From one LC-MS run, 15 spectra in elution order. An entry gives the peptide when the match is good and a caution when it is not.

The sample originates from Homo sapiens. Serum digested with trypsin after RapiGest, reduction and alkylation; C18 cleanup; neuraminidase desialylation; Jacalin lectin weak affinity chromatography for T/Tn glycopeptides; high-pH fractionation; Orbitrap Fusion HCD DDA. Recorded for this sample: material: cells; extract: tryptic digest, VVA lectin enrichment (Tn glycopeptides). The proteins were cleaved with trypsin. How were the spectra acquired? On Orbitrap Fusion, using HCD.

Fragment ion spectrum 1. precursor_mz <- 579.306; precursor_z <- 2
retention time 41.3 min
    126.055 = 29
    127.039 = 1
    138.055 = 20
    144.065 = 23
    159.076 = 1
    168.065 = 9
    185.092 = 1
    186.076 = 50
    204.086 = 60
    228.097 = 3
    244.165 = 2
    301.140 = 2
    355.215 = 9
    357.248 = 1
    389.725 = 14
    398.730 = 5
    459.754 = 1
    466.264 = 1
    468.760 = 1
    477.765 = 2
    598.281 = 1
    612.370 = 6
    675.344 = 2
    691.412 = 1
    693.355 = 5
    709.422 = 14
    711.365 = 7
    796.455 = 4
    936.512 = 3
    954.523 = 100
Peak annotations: 244.165 y2 +PK, 357.248 y3 +L, 612.370 y6 +PGT, 709.422 y7 +P, 355.215 y7²⁺, 796.455 y8 +S, 398.730 y8²⁺, 159.076 b2 +AS, 598.281 b7, 711.365 b8 +L, 691.412 y7-H2O, 389.725 y8-H2O²⁺, 228.097 b3-H2O, 693.355 b8-H2O, 138.055 oxonium HexNAc fragment, 144.065 oxonium HexNAc fragment, 168.065 oxonium HexNAc-2H2O, 186.076 oxonium HexNAc-H2O, 204.086 oxonium HexNAc, 477.765 Y0²⁺, 954.523 Y0, 185.092 int(SP), 466.264 int(PPGTL)
What it could be:
* ASSPPGTLPK and O-linked sugar of composition HexNAc1 (+203.079 Da), position not fixed by the fragments, probability 90%

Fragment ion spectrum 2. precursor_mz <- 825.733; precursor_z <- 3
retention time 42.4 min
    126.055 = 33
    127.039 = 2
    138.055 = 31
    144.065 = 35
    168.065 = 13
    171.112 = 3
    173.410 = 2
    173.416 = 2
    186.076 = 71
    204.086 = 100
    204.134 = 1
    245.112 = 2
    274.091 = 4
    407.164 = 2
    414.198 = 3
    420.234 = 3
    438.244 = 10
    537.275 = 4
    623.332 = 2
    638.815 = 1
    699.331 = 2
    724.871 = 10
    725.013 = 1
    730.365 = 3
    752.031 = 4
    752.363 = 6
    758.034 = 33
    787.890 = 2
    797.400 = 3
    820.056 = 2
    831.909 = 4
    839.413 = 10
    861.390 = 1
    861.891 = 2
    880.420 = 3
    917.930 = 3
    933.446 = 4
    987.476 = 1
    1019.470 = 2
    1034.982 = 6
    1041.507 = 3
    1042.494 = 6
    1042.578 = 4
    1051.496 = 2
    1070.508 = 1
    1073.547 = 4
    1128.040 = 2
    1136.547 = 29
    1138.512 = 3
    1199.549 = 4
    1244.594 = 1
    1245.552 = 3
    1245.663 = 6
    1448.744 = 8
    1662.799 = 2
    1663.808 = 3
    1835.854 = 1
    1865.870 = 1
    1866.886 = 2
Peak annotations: 204.134 y2 +GK, 438.244 y4 +PH, 1073.547 y10, 537.275 y10²⁺, 880.420 y16²⁺, 1051.496 y19²⁺ +ENV, 725.013 y20³⁺ +A, 171.112 b2 +VA, 414.198 b4 +EN, 699.331 b7 +VAD, 1070.508 b10 +KNE, 1199.549 b11 +E, 861.390 b16²⁺, 917.930 b17²⁺ +I, 1034.982 b19²⁺ +PH, 420.234 y4-H2O, 1042.494 y19-H2O²⁺, 138.055 oxonium HexNAc fragment, 144.065 oxonium HexNAc fragment, 168.065 oxonium HexNAc-2H2O, 186.076 oxonium HexNAc-H2O, 204.086 oxonium HexNAc, 758.034 Y0³⁺, 1136.547 Y0²⁺, 861.891 b16²⁺ M+1
What it could be:
* VAENVADKNEEPSSNHIPHGK with O-linked sugar of composition HexNAc1 (+203.079 Da); the site is not settled, probability 90%

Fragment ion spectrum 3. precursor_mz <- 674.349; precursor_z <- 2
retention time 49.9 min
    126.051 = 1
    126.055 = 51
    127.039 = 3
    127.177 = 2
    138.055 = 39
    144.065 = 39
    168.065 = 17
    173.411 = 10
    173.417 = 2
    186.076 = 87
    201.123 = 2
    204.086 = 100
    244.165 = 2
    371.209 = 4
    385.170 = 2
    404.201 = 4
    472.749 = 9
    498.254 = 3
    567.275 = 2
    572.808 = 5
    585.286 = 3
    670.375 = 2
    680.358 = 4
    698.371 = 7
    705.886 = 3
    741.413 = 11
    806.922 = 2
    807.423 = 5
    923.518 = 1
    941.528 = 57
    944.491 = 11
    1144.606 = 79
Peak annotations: -
What it could be: not identified

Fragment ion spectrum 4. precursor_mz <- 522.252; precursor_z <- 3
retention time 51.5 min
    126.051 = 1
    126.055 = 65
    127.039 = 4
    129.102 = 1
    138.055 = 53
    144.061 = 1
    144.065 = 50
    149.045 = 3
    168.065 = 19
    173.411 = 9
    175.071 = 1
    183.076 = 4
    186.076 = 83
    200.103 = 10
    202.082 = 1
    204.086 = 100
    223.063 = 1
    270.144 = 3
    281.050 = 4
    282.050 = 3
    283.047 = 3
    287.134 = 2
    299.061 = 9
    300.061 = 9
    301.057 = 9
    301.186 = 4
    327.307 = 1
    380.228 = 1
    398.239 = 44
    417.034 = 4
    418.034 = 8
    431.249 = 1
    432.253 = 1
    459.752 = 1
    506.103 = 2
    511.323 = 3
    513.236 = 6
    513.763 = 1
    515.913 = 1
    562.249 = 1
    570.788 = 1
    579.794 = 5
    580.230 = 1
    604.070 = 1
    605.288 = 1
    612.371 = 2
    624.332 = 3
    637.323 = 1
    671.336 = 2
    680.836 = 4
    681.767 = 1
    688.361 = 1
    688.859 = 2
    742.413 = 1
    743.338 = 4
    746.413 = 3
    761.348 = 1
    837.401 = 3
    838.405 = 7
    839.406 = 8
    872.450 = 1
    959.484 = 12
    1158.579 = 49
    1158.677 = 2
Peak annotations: 301.186 y3 +PGK, 398.239 y4 +P, 511.323 y5 +L, 612.371 y6 +T, 872.450 y8 +ME, 959.484 y9 +S, 200.103 b2 +AQ, 287.134 b3 +S, 761.348 b7, 129.102 y1-H2O, 380.228 y4-H2O, 183.076 b2-NH3, 743.338 b7-H2O, 138.055 oxonium HexNAc fragment, 144.065 oxonium HexNAc fragment, 168.065 oxonium HexNAc-2H2O, 186.076 oxonium HexNAc-H2O, 204.086 oxonium HexNAc, 579.794 Y0²⁺, 1158.579 Y0
What it could be:
* AQSMETLPPGK with O-linked sugar of composition HexNAc2 (+406.159 Da) (unlocalised), probability 90%

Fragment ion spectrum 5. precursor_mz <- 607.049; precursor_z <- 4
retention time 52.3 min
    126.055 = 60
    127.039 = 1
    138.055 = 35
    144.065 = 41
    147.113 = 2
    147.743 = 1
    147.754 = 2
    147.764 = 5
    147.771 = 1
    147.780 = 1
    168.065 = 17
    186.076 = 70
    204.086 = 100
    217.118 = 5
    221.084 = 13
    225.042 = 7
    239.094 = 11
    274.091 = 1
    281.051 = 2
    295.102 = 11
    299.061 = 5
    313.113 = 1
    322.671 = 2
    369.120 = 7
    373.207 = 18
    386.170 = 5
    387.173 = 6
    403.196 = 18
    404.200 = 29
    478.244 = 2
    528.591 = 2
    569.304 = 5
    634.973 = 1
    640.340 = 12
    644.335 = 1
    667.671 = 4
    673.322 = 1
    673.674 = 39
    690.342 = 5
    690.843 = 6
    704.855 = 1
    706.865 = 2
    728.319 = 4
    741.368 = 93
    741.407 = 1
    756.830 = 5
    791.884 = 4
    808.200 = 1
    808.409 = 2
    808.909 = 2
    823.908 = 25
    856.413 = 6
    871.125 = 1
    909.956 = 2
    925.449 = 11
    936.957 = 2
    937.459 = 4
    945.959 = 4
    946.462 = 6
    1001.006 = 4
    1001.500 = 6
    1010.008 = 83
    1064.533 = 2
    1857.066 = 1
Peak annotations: 147.113 y1 +K, 373.207 y3 +PE, 644.335 y5 +RD, 322.671 y5²⁺, 856.413 y7 +PD, 478.244 y8²⁺ +V, 690.342 y12²⁺, 569.304 b5, 640.340 b6 +A, 1064.533 b10, 823.908 b15²⁺, 936.957 b17²⁺ +PE, 138.055 oxonium HexNAc fragment, 144.065 oxonium HexNAc fragment, 168.065 oxonium HexNAc-2H2O, 186.076 oxonium HexNAc-H2O, 204.086 oxonium HexNAc, 673.674 Y0³⁺, 741.368 Y1³⁺, 1010.008 Y0²⁺, 690.843 y12²⁺ M+1
What it could be:
* RVPSEAPPTEVPDRDPEK with O-linked sugar of composition HexNAc2 (+406.159 Da); the site is not settled, probability 90%

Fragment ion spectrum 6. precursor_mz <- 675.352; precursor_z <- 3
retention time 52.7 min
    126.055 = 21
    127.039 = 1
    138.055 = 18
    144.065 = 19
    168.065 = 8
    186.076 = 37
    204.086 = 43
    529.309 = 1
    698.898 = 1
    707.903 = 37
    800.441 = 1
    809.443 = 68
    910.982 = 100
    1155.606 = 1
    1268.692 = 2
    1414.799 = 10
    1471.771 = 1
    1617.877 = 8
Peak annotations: -
What it could be: none found

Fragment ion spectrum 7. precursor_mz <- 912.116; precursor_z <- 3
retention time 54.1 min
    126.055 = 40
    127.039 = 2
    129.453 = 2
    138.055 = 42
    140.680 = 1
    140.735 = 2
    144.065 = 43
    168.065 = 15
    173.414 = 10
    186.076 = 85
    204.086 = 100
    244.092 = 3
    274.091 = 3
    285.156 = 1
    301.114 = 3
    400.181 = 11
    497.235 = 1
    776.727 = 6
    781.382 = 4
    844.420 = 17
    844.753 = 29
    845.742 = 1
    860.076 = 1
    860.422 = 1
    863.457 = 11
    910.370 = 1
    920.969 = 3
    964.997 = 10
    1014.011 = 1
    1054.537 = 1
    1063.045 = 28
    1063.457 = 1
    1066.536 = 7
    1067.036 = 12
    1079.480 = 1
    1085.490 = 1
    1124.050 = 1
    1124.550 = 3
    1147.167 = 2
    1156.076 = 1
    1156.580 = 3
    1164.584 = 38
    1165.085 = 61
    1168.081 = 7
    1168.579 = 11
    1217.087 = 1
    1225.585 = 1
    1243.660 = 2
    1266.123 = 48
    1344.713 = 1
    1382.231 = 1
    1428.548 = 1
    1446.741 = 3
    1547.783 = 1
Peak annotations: -
What it could be: unidentified

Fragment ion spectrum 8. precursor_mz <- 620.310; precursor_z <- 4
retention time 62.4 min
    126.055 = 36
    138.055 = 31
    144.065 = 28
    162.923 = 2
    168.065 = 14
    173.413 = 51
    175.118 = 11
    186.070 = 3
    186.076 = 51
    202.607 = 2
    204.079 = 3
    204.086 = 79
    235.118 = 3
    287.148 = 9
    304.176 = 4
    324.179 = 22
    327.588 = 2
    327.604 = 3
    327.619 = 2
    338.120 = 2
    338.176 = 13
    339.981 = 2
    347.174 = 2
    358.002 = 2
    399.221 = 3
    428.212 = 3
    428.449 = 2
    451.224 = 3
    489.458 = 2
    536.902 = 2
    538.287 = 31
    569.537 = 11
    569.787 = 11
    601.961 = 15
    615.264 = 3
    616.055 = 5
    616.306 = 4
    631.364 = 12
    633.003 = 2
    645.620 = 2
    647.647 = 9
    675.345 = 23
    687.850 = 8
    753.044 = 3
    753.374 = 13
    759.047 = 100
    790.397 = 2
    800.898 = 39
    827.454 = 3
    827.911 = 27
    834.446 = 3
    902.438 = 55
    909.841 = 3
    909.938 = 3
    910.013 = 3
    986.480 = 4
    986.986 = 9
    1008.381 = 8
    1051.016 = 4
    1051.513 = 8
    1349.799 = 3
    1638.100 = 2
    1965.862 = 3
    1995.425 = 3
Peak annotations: -
What it could be: unidentified

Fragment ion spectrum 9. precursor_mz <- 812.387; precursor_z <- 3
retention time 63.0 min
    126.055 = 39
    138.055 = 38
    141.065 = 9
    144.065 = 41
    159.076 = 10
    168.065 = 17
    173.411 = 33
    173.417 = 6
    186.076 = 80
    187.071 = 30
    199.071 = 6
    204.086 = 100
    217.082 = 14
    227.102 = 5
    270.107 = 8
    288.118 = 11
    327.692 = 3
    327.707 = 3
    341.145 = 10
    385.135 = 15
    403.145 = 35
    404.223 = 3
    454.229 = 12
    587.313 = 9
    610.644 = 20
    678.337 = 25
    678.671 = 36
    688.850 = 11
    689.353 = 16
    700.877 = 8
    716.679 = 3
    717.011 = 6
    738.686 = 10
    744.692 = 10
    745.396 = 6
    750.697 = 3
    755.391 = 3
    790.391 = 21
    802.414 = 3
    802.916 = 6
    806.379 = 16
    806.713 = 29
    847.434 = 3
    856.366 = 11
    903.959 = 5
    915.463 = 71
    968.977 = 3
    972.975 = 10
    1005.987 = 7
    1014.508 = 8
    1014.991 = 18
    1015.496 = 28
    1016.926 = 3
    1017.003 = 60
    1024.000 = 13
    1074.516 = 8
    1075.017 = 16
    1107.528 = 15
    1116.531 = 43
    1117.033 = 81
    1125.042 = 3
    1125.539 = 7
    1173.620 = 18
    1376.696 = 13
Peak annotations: -
What it could be: no peptide assigned

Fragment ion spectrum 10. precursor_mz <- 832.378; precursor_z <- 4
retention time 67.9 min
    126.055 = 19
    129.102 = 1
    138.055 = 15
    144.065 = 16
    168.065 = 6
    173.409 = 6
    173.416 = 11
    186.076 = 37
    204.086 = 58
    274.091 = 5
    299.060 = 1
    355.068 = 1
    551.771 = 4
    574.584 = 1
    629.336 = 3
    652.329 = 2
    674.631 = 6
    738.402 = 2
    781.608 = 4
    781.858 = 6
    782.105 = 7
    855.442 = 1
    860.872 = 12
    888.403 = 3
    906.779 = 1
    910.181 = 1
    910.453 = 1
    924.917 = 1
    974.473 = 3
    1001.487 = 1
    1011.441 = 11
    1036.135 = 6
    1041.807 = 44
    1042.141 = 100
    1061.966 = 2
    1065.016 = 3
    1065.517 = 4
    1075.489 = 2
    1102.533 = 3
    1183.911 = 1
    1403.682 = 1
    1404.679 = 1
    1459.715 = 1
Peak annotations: -
What it could be: unknown

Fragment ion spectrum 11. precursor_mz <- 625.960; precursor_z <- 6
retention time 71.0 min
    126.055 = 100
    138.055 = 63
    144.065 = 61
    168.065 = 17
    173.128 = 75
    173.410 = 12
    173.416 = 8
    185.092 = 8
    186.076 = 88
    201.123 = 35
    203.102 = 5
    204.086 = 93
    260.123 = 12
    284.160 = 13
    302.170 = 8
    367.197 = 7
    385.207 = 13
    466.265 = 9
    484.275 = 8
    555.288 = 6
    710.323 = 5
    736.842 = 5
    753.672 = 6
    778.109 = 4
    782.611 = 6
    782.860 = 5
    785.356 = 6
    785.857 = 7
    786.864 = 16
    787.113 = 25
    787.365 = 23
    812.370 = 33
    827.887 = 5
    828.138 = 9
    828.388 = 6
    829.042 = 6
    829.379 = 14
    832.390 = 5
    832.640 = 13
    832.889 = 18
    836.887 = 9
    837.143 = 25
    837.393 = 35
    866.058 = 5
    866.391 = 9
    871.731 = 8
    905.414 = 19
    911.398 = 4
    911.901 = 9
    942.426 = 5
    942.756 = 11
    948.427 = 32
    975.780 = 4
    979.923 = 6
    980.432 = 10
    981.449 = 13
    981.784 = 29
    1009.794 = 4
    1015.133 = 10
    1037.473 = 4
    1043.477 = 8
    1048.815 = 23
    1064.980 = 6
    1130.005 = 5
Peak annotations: 555.288 y5, 812.370 y7 +PC[Carbamidomethyl], 785.356 y13²⁺, 911.398 y15²⁺ +HD, 979.923 y16²⁺ +H, 1064.980 y18²⁺ +GL, 710.323 y18³⁺, 829.042 y21³⁺ +NLE, 871.731 y22³⁺ +Q, 905.414 y23³⁺ +T, 948.427 y24³⁺ +E, 981.449 y25³⁺ +V, 1015.133 y26³⁺ +T, 1048.815 y27³⁺ +T, 201.123 b2 +TV, 302.170 b3 +T, 284.160 b3-H2O, 385.207 b4-H2O, 484.275 b5-H2O, 173.128 a2, 138.055 oxonium HexNAc fragment, 144.065 oxonium HexNAc fragment, 168.065 oxonium HexNAc-2H2O, 186.076 oxonium HexNAc-H2O, 204.086 oxonium HexNAc, 836.887 Y0⁴⁺, 185.092 int(TT-H2O), 203.102 int(TT), 785.857 y13²⁺ M+1, 829.379 y21³⁺ M+1, 837.143 Y0⁴⁺ M+1, 837.393 Y0⁴⁺ M+2, 911.901 y15²⁺ M+1, 980.432 y16²⁺ M+1, 981.784 y25³⁺ M+1
What it could be:
* TVTTVETQNLEGLHHDGQFC[Carbamidomethyl]HKPC[Carbamidomethyl]PPGER, carrying O-linked sugar of composition HexNAc2 (+406.159 Da) at an undetermined site, probability 90%

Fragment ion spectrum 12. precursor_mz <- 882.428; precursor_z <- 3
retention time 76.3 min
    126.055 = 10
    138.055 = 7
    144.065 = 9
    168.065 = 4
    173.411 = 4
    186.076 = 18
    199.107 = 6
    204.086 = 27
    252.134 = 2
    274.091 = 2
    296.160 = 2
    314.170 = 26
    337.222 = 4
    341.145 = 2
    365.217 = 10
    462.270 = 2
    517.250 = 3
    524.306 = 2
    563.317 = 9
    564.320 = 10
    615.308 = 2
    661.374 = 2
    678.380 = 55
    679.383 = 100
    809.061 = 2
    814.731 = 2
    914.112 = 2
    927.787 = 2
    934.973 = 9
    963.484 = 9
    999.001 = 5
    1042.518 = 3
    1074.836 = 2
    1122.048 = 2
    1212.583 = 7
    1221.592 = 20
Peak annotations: -
What it could be: unknown

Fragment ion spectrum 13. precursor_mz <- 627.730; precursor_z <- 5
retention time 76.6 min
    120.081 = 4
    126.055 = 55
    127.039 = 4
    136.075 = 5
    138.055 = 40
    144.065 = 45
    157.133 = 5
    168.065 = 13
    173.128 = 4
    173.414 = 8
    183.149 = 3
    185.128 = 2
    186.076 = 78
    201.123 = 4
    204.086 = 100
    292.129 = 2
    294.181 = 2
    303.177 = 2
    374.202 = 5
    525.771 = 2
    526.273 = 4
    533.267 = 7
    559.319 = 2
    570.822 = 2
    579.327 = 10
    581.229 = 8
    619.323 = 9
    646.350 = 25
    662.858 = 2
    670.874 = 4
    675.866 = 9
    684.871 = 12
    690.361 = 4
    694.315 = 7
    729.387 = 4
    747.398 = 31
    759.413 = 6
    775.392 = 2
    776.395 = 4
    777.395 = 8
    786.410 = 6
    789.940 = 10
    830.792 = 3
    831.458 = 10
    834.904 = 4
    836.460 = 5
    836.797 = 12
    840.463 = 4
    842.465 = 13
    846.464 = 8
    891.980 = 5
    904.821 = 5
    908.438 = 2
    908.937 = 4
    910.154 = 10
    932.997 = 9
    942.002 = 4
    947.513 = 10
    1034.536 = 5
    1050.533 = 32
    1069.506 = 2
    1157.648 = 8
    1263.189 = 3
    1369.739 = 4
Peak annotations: -
What it could be: not identified

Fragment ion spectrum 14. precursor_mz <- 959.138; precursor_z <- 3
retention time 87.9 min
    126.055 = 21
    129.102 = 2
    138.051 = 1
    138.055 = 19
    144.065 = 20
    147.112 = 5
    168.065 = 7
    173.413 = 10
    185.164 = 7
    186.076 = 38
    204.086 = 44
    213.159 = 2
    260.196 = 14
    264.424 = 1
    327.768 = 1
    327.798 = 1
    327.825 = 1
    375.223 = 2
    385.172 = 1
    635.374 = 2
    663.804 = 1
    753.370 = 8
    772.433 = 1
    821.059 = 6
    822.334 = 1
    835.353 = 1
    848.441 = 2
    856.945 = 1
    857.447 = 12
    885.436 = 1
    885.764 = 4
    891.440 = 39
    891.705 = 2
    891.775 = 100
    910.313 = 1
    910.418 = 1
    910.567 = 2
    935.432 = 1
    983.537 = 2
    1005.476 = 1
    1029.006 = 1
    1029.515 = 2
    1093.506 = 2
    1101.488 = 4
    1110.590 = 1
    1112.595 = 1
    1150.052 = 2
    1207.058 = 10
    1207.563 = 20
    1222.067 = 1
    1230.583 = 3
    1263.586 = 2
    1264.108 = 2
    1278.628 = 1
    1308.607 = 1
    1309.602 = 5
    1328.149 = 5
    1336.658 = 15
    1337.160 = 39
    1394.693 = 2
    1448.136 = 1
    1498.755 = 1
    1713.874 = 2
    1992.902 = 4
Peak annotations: -
What it could be: unassigned

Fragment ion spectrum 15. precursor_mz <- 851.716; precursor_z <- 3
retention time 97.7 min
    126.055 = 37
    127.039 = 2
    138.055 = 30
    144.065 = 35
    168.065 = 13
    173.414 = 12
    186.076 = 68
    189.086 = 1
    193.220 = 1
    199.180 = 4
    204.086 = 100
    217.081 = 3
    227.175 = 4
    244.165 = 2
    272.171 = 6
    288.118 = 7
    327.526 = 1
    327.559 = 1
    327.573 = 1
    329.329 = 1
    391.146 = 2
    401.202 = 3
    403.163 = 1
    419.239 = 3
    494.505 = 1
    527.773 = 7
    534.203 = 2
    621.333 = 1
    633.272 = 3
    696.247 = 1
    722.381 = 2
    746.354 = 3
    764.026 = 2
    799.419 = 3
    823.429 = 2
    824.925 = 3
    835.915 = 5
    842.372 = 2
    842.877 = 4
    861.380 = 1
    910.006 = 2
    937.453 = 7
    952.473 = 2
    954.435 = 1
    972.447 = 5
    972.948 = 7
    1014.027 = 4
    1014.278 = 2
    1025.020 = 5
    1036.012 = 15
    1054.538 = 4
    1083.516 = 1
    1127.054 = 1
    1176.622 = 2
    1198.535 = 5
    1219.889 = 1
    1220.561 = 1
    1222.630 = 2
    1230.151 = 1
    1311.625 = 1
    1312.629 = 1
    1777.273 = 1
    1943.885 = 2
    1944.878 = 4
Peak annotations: 272.171 y2 +PR, 419.239 y3 +F, 621.333 y5 +TT, 722.381 y6 +T, 823.429 y7 +T, 952.473 y8 +E, 1083.516 y9 +M, 1198.535 y10 +D, 1311.625 y11 +I, 391.146 b3 +VMC[Carbamidomethyl], 633.272 b5 +EL, 746.354 b6 +I, 861.380 b7 +D, 138.055 oxonium HexNAc fragment, 144.065 oxonium HexNAc fragment, 168.065 oxonium HexNAc-2H2O, 186.076 oxonium HexNAc-H2O, 204.086 oxonium HexNAc, 972.447 Y0²⁺, 1943.885 Y0, 199.180 int(LI-CO), 227.175 int(LI), 403.163 int(C[Carbamidomethyl]EL), 534.203 int(MC[Carbamidomethyl]EL), 972.948 Y0²⁺ M+1, 1312.629 y11 M+1, 1944.878 Y0 M+1
What it could be:
* VMC[Carbamidomethyl]ELIDMETTTTFPR + O-linked sugar of composition HexNAc3 (+609.238 Da) (site open), probability 90%